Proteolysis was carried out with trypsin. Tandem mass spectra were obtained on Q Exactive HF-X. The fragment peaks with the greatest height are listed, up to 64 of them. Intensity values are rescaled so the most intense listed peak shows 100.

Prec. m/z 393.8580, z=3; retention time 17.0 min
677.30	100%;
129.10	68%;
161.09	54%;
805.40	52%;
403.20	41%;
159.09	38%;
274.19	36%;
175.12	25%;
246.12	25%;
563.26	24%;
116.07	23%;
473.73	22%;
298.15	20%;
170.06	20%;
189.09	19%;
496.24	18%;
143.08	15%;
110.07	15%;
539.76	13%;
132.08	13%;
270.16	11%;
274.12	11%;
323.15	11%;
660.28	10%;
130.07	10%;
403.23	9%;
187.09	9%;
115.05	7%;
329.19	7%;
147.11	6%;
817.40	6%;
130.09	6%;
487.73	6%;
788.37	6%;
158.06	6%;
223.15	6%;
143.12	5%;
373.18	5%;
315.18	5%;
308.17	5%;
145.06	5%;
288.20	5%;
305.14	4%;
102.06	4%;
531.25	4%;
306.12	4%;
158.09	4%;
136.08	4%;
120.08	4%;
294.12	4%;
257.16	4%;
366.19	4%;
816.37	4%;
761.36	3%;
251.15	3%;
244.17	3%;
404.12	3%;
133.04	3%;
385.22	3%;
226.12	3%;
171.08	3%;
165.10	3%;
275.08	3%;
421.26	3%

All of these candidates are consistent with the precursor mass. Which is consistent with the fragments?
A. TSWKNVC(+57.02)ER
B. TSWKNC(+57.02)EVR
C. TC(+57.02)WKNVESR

Candidate B.

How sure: confident, 99%
Peak identities: imm E = 102.06, imm C(cam) = 133.04, y1-NH3 = 158.09, imm W = 159.09, a2 = 161.09, b2-H2O = 171.08, y1 = 175.12, b2 = 189.09, internal SW-CO = 246.12, y2-NH3 = 257.16, internal SW = 274.12, y2 = 274.19, internal NC(+57.02) = 275.08, internal WK = 315.18, y3-H2O = 385.22, y6++ = 403.20, y3 = 403.23, internal NC(+57.02)E = 404.12, y7-NH3++ = 487.73, y7++ = 496.24, y8-NH3++ = 531.25, y8++ = 539.76, y4 = 563.26, y5-NH3 = 660.28, y5 = 677.30, y6-NH3 = 788.37, y6 = 805.40